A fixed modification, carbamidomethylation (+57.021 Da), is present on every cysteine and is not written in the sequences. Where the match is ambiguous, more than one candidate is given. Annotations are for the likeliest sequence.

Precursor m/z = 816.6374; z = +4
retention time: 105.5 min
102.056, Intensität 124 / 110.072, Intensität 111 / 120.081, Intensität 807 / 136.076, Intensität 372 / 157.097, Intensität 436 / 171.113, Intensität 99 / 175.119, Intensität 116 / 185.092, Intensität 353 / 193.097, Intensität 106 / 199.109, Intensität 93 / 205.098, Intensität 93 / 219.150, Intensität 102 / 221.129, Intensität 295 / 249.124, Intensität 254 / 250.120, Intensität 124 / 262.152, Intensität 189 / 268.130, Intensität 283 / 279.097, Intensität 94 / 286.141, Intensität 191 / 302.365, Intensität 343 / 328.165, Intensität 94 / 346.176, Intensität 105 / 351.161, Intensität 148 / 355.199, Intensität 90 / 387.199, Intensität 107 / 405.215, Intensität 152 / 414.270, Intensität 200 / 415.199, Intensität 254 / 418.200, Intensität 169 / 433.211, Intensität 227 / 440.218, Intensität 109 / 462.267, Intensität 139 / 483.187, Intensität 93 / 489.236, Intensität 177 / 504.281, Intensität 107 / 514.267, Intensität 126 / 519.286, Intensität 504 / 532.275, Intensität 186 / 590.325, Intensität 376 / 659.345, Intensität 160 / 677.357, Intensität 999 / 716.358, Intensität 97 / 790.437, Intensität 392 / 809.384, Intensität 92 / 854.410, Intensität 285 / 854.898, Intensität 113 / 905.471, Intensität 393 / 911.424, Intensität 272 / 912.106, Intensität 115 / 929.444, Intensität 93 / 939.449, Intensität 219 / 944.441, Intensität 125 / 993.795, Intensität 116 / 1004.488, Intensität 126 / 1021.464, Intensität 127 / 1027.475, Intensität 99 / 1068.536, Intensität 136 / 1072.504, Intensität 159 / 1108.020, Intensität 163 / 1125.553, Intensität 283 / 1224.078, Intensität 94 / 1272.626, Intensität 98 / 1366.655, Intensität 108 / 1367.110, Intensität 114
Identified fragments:
y1 +R: 175.12
y2 +S: 262.15
y4 +SI: 462.27
y5 +G: 519.29
y6 +A: 590.33
y7 +S: 677.36
y8 +I: 790.44
y9 +D: 905.47
y10 +Y: 1068.54
y11 +G: 1125.55
y12 +F: 1272.63
y17^2: 854.41
y19^2 +GI: 939.45
y21^2 +HE: 1072.50
y22^2 +A: 1108.02
y24^2 +TM: 1224.08
y27^2 +GDL: 1366.66
y27^3: 911.42
y28^3 +V: 944.44
b2 +SP: 185.09
b3 +T: 286.14
b4 +F: 433.21
b5 +V: 532.28
y7-H2O: 659.35
b3-H2O: 268.13
b4-H2O: 415.20
b5-H2O: 514.27
a2: 157.10
a4: 405.22
a5: 504.28
int. GI: 171.11
int. PT: 199.11
int. FG: 205.10
int. TF-CO: 221.13
int. TF: 249.12
int. YD: 279.10
int. PTF-H2O: 328.17
int. PTF: 346.18
int. FGYD: 483.19
immonium E: 102.06
immonium H: 110.07
immonium F: 120.08
immonium Y: 136.08
Suggested sequence: SPTFVGDLTMAHEGIVGGAEFGYDISAGSISR with a sodium ion in place of a proton (+21.982 Da) (unlocalised)
P(correct): 90%
Taxon: Saccharomyces cerevisiae

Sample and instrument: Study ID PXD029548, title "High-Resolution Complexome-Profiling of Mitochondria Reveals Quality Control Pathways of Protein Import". The sample originates from Saccharomyces cerevisiae. Sample details: material: isolated mitochondria; extract: digitonin-solubilised protein complexes, blue native gel slice; fraction: gel slice 113. Protease: trypsin. The mass spectrometer used for acquisition was Orbitrap Exploris 480.